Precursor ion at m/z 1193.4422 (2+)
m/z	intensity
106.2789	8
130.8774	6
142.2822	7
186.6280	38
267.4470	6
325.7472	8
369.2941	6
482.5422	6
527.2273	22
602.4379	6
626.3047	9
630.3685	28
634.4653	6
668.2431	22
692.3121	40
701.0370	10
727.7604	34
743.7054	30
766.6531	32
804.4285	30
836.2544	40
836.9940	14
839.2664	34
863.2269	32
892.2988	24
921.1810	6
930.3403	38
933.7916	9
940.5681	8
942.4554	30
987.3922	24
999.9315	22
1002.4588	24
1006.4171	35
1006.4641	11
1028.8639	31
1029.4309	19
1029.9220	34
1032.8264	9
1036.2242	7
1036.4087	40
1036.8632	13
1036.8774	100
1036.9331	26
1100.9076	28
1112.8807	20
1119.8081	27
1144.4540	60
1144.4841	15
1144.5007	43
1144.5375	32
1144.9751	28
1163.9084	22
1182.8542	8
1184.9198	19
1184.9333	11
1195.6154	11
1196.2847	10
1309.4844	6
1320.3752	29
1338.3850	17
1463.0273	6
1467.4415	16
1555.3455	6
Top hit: WQPDTEEEY(ph)EDSS(ph)GNVVNK (25%); else WQPDTEEEY(ph)EDS(ph)SGNVVNK (15%); else WQPDTEEEYEDS(ph)S(ph)GNVVNK (10%); else WQPDT(ph)EEEY(ph)EDSSGNVVNK (10%)
The peaks do not settle the modification site.
Measured neutral mass: 2384.870 Da
Matched peaks under the best match:
1144.4540: parent-H3PO4^2
930.3403: y15^2
630.3685: y6
987.3922: y17-H3PO4^2
527.2273: b4
1184.9333: parent-NH3^2

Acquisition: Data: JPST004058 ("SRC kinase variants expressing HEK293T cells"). The sample was sourced from Homo sapiens. The sample: strain: HEK293T; material: cell lysate; extract: TiO2 phosphopeptide enrichment. The proteins were cleaved with trypsin.